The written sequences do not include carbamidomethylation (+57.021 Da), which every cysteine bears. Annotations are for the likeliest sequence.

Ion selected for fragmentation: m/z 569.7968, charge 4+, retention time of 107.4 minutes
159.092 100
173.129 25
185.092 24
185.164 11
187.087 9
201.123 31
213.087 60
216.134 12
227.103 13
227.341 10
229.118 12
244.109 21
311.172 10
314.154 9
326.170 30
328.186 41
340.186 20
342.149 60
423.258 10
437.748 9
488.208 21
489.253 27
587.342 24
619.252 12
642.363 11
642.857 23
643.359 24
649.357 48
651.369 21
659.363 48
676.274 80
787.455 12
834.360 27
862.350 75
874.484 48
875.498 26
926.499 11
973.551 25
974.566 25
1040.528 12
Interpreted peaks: 489.25 = y4 | 659.36 = y6 | 787.46 = y7 | 874.48 = y8 | 437.75 = y8++ | 973.55 = y9 | 587.34 = y11++ | 651.37 = y12++ | 488.21 = b4 | 619.25 = b5 | 676.27 = b6 | 862.35 = b7 | 642.36 = y12-H2O++ | 642.86 = y12-NH3++ | 834.36 = a7 | 173.13 = internal SI-CO | 201.12 = internal SI | 216.13 = internal SK | 244.11 = internal GW | 159.09 = imm(W) | 643.36 = y12-NH3++ isotope
Top hit: RDESMGWLQSIVSKGLGWAR (high)
Modified residues: none
Calculated monoisotopic mass: 2275.1532 Da
Precursor error: +2.2 ppm
Share of listed intensity explained: 60%
Bond coverage: 11 of 19
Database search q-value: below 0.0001
Protein: NADH-quinone oxidoreductase subunit B (nuoB, Q1D8S3)
Location: 14-33
Neutral mass: 2275.158 Da
Residues whose order the peaks leave open: R1-S4, S10-I11, G15-L16, G17-R20

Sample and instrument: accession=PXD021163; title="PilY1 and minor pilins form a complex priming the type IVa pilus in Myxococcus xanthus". The sample comes from Myxococcus xanthus DK 1622. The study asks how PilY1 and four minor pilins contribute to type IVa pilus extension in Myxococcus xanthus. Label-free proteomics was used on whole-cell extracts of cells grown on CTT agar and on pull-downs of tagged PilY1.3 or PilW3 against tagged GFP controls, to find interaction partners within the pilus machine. Conditions of this sample: strain: DK1622 derivative. Proteins were subjected to digestion with trypsin. MS/MS acquired on Q Exactive.